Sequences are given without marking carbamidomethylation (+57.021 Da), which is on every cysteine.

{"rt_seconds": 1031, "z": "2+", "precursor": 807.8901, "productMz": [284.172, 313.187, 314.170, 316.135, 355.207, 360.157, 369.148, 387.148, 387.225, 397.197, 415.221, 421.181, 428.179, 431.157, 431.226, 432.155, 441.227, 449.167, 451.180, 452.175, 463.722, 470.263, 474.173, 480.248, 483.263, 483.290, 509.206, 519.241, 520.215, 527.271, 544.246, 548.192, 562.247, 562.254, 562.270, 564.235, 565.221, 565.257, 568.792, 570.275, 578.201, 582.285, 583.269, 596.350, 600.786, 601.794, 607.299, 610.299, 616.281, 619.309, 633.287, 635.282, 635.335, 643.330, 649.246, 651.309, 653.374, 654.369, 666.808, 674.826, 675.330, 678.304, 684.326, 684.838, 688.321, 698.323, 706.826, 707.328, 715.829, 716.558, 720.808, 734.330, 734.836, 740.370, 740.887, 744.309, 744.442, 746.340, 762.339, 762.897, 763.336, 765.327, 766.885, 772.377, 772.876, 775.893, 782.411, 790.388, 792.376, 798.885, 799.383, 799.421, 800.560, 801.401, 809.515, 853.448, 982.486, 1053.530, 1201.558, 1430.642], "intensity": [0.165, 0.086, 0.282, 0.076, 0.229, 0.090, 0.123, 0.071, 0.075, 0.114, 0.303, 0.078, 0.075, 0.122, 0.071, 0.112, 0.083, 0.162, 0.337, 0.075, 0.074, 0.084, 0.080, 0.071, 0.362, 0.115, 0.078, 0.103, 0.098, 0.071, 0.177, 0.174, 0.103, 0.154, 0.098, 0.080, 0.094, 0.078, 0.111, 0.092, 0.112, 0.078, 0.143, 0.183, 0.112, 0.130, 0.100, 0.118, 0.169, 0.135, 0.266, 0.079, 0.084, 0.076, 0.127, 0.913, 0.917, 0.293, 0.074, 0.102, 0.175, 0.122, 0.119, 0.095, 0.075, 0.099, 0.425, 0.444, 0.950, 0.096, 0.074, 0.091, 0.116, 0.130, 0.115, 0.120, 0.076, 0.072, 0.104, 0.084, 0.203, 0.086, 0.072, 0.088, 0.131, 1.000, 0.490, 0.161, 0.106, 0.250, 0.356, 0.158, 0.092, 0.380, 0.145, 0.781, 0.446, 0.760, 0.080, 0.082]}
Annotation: p-CH4SO++ 775.89, y13++ 715.83, y6 653.37, y12++ 651.31, y8 853.45, y10 1053.53, y7 782.41, y9 982.49, y13-NH3++ 707.33, y13-H2O++ 706.83, y4 483.26, p-NH3++ 799.38, b4 415.22, b3 314.17, b6 633.29, p-H2O++ 798.89, y3 355.21, y5 596.35, b5-H2O 544.25, y2 284.17, internal-ETM(+15.99)A 449.17, b5 562.25, y12-CH4SO++ 619.31, y14++ isotope 772.88, y14-CH4SO++ 740.37, b7-H2O 744.31, b14++ 734.84, y11++ 600.79, b7 762.34, y14++ 772.38, internal-LQA 313.19, y13 1430.64, a4 387.23, internal-EAEG 387.15, y10++ 527.27
Peptide call: AIETM(+15.99)AEAEGLQAHK
Reliability: near certain, 99%
PTMs: oxidation on M5
Elemental formula: C67H111N19O25S
Calculated monoisotopic mass: 1613.7719 Da
Intensity explained: 61%
Cleavages seen: 14 of 14
Measured neutral mass: 1613.766 Da
Residues whose order the peaks leave open: none

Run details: The biological source of the sample is Flavobacterium sp. F52. The protein sample was treated with trypsin for digestion. Recorded on Orbitrap Fusion.